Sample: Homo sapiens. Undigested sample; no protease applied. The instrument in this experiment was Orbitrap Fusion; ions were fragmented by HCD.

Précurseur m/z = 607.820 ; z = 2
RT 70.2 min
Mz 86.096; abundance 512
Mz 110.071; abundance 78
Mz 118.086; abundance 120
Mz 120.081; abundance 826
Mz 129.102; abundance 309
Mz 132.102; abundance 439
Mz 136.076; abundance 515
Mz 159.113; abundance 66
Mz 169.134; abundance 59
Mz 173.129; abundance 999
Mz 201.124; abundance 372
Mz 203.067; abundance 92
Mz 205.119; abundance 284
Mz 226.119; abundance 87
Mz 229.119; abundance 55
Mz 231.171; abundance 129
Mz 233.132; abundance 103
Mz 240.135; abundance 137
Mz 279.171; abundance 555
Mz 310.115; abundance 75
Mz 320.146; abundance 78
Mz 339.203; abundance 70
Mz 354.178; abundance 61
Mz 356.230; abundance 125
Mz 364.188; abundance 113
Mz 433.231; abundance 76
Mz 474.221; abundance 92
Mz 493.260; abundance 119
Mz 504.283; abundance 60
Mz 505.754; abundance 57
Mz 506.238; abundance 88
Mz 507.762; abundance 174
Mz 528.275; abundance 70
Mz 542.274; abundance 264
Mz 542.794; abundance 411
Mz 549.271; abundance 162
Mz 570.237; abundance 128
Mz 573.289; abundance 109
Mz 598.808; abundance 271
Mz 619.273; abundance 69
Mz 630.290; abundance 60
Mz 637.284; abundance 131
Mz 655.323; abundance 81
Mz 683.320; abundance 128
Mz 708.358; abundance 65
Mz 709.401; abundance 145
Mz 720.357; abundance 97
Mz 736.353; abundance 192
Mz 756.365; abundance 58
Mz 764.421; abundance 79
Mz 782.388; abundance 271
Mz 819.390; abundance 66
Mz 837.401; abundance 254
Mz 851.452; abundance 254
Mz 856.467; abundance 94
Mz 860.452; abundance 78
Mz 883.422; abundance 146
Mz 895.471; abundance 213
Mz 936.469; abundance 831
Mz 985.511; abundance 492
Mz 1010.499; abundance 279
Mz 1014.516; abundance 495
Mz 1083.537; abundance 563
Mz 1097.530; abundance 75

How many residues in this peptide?
Length: 10 residues.

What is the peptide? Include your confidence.
SLYSEKEVFI
Estimated confidence: high, 99%
Close rivals: n/a

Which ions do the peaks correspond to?
a2 = 173.129 | b8 = 936.469 | Imm-F = 120.081 | b9 = 1083.537 | y2 = 279.171 | Imm-Y = 136.076 | Imm-L/I = 86.096 | y8 = 1014.516 | y1 = 132.102 | b2 = 201.124 | b9++ = 542.274 | b7 = 837.401 | y7 = 851.452 | y8++ = 507.762 | b3 = 364.188 | int(SEKE) = 474.221 | y6 = 764.421 | b7-H2O = 819.390 | b6 = 708.358 | int(KEVF) = 504.283 | int(EV) = 229.119
Probable co-eluting peptide: M[Oxidation]LGDHIVLDSV (2+, m/z 607.81): y1 = 118.086 | y2 = 205.119 | y3 = 320.146 | y4 = 433.231 | b5 = 570.237 | b6 = 683.320 | b7 = 782.388 | b8 = 895.471 | b9 = 1010.499 | b10 = 1097.530